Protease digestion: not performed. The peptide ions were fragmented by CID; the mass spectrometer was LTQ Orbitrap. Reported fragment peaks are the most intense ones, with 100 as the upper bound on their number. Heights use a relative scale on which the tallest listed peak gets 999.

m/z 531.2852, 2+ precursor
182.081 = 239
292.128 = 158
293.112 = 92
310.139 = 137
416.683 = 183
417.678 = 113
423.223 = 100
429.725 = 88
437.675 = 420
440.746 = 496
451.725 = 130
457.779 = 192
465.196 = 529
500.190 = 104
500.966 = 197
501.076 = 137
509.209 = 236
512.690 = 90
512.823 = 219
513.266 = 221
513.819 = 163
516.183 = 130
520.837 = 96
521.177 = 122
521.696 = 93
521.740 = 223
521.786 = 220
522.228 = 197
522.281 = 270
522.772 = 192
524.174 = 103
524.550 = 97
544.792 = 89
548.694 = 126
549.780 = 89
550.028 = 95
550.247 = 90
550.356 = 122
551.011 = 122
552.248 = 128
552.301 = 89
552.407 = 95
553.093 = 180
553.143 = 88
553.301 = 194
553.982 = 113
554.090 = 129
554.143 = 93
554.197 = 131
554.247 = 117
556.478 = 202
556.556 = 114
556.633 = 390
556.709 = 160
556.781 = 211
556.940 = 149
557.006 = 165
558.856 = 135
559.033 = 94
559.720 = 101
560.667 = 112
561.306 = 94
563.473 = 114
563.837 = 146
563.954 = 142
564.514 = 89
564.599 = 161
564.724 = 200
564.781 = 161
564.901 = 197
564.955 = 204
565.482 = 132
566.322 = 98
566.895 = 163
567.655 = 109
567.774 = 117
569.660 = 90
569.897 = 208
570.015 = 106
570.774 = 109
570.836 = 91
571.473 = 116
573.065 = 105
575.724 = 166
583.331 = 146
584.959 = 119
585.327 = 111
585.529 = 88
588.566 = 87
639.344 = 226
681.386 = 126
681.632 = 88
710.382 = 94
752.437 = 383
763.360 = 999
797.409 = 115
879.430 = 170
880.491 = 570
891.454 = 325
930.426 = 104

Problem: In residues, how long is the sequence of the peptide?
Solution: The peptide is 9 residues long.

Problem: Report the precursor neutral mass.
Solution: 1060.556 Da. Working: subtract the proton mass 1.00728 from the m/z, then multiply by 2.

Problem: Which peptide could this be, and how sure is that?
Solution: AVKPDQIQY
Match confidence: very strong

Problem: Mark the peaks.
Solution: [(182.081, "y1+"), (292.128, "y2-H2O+"), (293.112, "y2-NH3+"), (310.139, "y2+"), (423.223, "y3+"), (440.746, "b8++"), (522.281, "precursor-H2O++"), (522.772, "precursor-NH3++"), (639.344, "b6+"), (763.360, "y6+"), (880.491, "b8+"), (891.454, "y7+")]